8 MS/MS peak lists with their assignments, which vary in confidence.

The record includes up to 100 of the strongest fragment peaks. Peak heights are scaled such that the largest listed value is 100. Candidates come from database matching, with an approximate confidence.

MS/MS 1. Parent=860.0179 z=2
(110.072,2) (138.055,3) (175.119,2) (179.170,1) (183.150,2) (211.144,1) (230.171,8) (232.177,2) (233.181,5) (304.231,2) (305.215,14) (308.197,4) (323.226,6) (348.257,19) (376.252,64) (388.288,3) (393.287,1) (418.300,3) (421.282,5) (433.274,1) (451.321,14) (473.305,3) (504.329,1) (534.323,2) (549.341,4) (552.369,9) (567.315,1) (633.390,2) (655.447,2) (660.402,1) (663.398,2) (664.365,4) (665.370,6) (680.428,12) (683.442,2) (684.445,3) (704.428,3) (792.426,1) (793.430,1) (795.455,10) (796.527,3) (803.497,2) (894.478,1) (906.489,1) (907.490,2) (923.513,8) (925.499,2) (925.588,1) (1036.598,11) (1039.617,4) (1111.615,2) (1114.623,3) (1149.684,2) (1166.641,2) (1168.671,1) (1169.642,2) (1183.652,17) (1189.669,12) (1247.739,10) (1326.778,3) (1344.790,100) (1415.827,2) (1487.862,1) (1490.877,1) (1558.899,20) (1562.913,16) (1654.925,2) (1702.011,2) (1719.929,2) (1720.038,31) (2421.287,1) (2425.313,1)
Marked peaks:
451.321	y1 +K[TMTpro]
552.369	y2 +T
680.428	y3 +Q
795.455	y4 +D
923.513	y5 +Q
1036.598	y6 +L
1149.684	y7 +I
376.252	b1 +[TMTpro]-A
473.305	b2 +P
683.442	b4 +PI
796.527	b5 +L
1039.617	b7 +QD
663.398	y3-NH3
906.489	y5-NH3
348.257	a1
655.447	a4
308.197	PPI internal
421.282	PPIL internal
549.341	PPILQ internal
567.315	PILQD internal
664.365	PPILQD internal
305.215	cleaved tag
First choice: [TMTpro]-APPILQDQTK[TMTpro], 99%

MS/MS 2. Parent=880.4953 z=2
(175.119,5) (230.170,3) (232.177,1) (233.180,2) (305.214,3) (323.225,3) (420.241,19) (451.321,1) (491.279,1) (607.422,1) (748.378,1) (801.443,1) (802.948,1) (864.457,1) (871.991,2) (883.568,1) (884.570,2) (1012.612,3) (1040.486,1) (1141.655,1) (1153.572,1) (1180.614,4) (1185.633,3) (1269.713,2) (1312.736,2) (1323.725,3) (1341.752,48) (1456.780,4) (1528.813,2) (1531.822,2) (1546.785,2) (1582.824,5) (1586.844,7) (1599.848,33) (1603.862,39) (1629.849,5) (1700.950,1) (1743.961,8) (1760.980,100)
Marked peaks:
175.119	y1 +R
607.422	y2 +K[TMTpro]
883.568	y4 +YI
1012.612	y5 +E
1141.655	y6 +E
1269.713	y7 +Q
420.241	b1 +[TMTpro]-N[Deamidated]
491.279	b2 +A
748.378	b4 +QE
1040.486	b6 +EY
1153.572	b7 +I
1323.725	y8-NH3
871.991	prec-NH3^2
305.214	cleaved tag
First choice: [TMTpro]-N[Deamidated]AQEEYIK[TMTpro]R, 90%

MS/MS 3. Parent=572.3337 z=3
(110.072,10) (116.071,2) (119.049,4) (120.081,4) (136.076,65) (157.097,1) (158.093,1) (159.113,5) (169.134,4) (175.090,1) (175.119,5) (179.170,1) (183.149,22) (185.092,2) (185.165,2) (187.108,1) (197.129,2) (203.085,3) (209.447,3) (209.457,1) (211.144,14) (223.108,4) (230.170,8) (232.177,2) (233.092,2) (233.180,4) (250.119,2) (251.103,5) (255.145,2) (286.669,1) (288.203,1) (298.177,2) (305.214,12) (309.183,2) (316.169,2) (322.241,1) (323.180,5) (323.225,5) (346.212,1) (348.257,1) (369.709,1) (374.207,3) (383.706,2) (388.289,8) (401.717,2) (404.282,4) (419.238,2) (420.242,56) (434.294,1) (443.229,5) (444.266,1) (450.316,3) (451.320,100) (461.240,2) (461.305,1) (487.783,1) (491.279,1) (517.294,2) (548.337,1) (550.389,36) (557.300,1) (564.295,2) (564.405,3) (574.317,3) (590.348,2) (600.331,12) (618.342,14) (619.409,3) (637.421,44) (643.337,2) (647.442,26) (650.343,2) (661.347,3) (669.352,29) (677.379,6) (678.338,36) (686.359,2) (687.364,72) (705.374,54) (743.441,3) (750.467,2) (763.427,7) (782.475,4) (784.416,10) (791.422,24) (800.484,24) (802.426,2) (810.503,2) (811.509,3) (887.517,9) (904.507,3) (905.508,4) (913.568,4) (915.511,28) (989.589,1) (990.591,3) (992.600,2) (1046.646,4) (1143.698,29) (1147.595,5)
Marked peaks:
451.320	y1 +K[TMTpro]
550.389	y2 +V
647.442	y3 +P
810.503	y4 +Y
420.242	b1 +[TMTpro]-D
564.295	b3 +GS
678.338	b4 +N
791.422	b5 +I
904.507	b6 +I
434.294	y1-NH3
1147.595	b8-NH3
650.343	a4
763.427	a5
374.207	IYP internal
136.076	Y immonium
305.214	cleaved tag
811.509	y4 iso1
905.508	b6 iso1
First choice: [TMTpro]-DGSNIIYPVK[TMTpro] at M+1, 90%

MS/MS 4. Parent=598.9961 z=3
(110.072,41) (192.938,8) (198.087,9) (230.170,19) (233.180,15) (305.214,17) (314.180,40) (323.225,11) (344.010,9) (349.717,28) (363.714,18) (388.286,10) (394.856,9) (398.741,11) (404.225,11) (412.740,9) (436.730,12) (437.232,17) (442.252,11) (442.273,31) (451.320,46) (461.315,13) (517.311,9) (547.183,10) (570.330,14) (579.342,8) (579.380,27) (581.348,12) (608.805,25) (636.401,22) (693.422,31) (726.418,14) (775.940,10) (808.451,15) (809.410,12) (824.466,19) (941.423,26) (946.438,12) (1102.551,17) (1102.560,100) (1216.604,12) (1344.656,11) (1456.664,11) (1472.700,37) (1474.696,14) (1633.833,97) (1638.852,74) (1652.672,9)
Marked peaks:
451.320	y1 +K[TMTpro]
579.380	y2 +Q
693.422	y3 +N
808.451	y4 +N[Deamidated]
461.315	b1 +[TMTpro]-R
824.466	b4 +HPE
412.740	b4^2
1102.560	b6 +YN[Deamidated]
1216.604	b7 +N
608.805	b7^2
1344.656	b8 +Q
581.348	b2-NH3
404.225	b4-NH3^2
110.072	H immonium
305.214	cleaved tag
First choice: [TMTpro]-RHPEYN[Deamidated]NQK[TMTpro], 98%

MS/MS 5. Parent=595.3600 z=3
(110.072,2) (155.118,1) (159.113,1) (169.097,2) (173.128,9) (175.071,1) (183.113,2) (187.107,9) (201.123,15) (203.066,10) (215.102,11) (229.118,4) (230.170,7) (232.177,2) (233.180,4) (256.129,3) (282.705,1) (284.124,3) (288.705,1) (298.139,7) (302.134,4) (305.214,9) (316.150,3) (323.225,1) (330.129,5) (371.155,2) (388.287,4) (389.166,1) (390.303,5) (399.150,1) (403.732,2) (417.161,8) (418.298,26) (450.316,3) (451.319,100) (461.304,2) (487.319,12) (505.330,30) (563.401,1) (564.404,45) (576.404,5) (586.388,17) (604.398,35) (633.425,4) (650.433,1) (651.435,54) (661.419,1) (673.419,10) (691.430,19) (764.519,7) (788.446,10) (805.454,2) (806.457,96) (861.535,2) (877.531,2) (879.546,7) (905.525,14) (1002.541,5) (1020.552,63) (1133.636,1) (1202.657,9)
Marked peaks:
451.319	y1 +K[TMTpro]
564.404	y2 +L
282.705	y2^2
651.435	y3 +S
764.519	y4 +L
879.546	y5 +D
418.298	b1 +[TMTpro]-I
505.330	b2 +S
604.398	b3 +V
691.430	b4 +S
806.457	b5 +D
905.525	b6 +V
1020.552	b7 +D
1133.636	b8 +L
633.425	y3-H2O
861.535	y5-H2O
487.319	b2-H2O
586.388	b3-H2O
673.419	b4-H2O
788.446	b5-H2O
1002.541	b7-H2O
1202.657	b9-H2O
390.303	a1
576.404	a3
877.531	a6
159.113	SV-CO internal
169.097	SV-H2O internal
173.128	LS-CO internal
175.071	SD-CO internal
183.113	LS-H2O internal
187.107	SV internal
201.123	LS internal
203.066	SD internal
215.102	DV internal
229.118	DL internal
284.124	VSD-H2O internal
298.139	DLS-H2O internal
302.134	VSD internal
316.150	DLS internal
330.129	DVD internal
389.166	SVSD internal
417.161	SDVD internal
305.214	cleaved tag
First choice: [TMTpro]-ISVSDVDLSLK[TMTpro], 75%; or another sequence or form, 25%

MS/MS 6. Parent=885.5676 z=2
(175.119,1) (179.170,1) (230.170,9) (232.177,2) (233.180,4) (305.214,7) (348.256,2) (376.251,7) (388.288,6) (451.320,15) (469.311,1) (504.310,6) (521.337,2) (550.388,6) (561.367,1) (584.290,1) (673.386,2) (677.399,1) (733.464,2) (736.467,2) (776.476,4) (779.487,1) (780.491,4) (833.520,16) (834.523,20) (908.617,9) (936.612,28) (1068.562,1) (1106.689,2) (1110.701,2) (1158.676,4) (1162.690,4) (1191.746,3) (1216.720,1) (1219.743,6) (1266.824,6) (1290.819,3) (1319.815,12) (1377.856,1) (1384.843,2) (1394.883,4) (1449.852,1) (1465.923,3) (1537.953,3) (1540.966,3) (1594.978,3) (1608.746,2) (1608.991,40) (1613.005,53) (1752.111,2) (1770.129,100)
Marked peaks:
451.320	y1 +K[TMTpro]
550.388	y2 +V
736.467	y3 +W
833.520	y4 +P
376.251	b1 +[TMTpro]-A
504.310	b2 +Q
936.612	b3 +K[TMTpro]
1219.743	b5 +PW
348.256	a1
908.617	a3
1191.746	a5
305.214	cleaved tag
834.523	y4 iso1
First choice: [TMTpro]-AQK[TMTpro]PWVK[TMTpro] at M+1, 99%

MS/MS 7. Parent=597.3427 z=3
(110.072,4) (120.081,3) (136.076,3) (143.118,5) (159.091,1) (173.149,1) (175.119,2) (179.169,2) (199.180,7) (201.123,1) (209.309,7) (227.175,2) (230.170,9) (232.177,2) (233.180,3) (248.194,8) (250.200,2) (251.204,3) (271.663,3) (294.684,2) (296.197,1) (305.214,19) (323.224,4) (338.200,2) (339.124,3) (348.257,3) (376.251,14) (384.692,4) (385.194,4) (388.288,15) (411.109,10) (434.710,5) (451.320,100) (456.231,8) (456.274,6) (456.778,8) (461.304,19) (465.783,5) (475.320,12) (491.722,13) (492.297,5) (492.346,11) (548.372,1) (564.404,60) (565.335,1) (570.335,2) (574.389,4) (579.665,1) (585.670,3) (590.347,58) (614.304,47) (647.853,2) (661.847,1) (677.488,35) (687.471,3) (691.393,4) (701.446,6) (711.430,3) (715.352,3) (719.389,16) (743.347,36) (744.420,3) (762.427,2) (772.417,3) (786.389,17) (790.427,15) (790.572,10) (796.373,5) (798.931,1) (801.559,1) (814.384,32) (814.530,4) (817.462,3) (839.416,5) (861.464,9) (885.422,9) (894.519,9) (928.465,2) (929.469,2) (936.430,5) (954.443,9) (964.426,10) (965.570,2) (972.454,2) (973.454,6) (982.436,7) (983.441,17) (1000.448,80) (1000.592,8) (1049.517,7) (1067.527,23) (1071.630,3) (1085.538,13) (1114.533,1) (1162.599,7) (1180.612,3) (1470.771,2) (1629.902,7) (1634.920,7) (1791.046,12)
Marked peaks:
451.320	y1 +K[TMTpro]
564.404	y2 +L
677.488	y3 +L
790.572	y4 +I
1000.592	y6 +AD[Cation:Al]
1071.630	y7 +A
376.251	b1 +[TMTpro]-A
475.320	b2 +V
590.347	b3 +D
719.389	b4 +E
790.427	b5 +A
861.464	b6 +A
1000.448	b7 +D[Cation:Al]
456.274	y5-H2O^2
772.417	b5-H2O
982.436	b7-H2O
348.257	a1
691.393	a4
762.427	a5
972.454	a7
199.180	IL-CO internal
227.175	IL internal
411.109	EAAD[Cation:Al] internal
305.214	cleaved tag
First choice: [TMTpro]-AVDEAADILLK[TMTpro], carrying an aluminium ion in place of three protons (+23.958 Da) at an undetermined site, 90%

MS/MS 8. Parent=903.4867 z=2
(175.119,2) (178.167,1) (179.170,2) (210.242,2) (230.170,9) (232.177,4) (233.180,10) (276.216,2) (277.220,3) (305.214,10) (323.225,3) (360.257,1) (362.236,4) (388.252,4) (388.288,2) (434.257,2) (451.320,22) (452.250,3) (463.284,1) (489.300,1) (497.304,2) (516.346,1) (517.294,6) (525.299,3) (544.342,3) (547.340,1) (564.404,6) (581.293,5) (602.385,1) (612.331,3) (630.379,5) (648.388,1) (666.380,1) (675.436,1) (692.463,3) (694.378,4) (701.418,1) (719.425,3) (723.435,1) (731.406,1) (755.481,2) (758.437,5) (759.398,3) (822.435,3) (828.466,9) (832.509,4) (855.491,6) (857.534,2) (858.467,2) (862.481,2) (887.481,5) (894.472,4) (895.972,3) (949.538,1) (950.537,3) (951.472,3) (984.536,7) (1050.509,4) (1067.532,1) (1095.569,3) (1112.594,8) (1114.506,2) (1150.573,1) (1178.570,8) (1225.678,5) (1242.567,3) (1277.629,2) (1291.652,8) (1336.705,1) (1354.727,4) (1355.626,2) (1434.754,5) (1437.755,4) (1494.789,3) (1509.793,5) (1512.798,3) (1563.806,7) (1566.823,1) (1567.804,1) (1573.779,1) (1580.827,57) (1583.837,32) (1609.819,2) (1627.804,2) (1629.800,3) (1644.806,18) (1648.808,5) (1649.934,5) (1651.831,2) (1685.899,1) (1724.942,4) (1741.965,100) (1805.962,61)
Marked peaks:
451.320	y1 +K[TMTpro]
564.404	y2 +L
692.463	y3 +Q
855.491	y4 +M[Dioxidation]
984.536	y5 +E
1112.594	y6 +Q
1225.678	y7 +I
1354.727	y8 +E
452.250	b1 +[TMTpro]-M[Oxidation]
581.293	b2 +E
694.378	b3 +I
822.435	b4 +Q
951.472	b5 +E
1114.506	b6 +M[Dioxidation]
1242.567	b7 +Q
675.436	y3-NH3
1095.569	y6-NH3
1336.705	y8-H2O
517.294	b2-CH4SO
630.379	b3-CH4SO
758.437	b4-CH4SO
887.481	b5-CH4SO
1050.509	b6-CH4SO
1178.570	b7-CH4SO
1291.652	b8-CH4SO
666.380	a3
894.472	prec-H2O^2
1805.962	prec
305.214	cleaved tag
First choice: [TMTpro]-M[Oxidation]EIQEM[Dioxidation]QLK[TMTpro], 75%; or [TMTpro]-M[Oxidation]ELQEM[Dioxidation]QLK[TMTpro], 15%

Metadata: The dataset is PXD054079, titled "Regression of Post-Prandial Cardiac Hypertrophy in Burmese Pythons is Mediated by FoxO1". Origin (species): Python bivittatus. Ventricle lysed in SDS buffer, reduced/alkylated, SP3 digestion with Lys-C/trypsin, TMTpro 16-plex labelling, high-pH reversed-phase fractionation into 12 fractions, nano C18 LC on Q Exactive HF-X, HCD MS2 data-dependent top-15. Digested with trypsin. Tandem mass spectra were obtained on Q Exactive HF-X. Note that fragments of known charge are reported as if singly charged.